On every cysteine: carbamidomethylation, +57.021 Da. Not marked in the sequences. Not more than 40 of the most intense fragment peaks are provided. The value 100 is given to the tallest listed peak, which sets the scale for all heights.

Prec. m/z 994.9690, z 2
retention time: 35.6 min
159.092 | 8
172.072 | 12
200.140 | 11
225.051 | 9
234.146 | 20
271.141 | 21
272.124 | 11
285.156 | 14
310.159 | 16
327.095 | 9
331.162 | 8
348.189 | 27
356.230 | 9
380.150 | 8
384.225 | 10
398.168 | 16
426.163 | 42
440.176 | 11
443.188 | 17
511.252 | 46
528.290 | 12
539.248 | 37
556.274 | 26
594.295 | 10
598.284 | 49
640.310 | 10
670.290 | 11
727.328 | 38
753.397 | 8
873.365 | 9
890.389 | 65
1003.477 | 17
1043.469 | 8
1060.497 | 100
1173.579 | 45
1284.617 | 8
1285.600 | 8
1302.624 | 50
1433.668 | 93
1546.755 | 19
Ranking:
  GDVGNIMELGIYESYNSK 99%
Mods: none; Elemental formula: C86H133N21O31S; Calculated monoisotopic mass: 1987.9197 Da; Bonds covered: 13 of 17; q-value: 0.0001; Precursor neutral mass: 1987.923 Da
Assigned peaks: 172.072 internal GN | 234.146 y2 | 271.141 internal VGN | 272.124 b3 | 285.156 internal GNI | 331.162 y3-NH3 | 348.189 y3 | 384.225 internal VGNI | 426.163 b5-NH3 | 443.188 b5 | 511.252 y4 | 539.248 b6-NH3 | 556.274 b6 | 598.284 y5 | 670.290 b7-NH3 | 727.328 y6 | 873.365 y7-NH3 | 890.389 y7 | 1003.477 y8 | 1043.469 y9-NH3 | 1060.497 y9 | 1173.579 y10 | 1284.617 y11-H2O | 1285.600 y11-NH3 | 1302.624 y11 | 1433.668 y12 | 1546.755 y13

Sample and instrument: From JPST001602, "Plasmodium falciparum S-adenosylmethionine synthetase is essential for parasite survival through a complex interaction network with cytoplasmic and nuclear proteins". Recorded for this sample: organism: Plasmodium falciparum; strain: NF54; extract: streptavidin pull-down of biotinylated proteins; method: nanoLC-MS/MS Orbitrap Exploris 480 DDA positive mode. Digestion was done with trypsin. How were the ions fragmented? By HCD.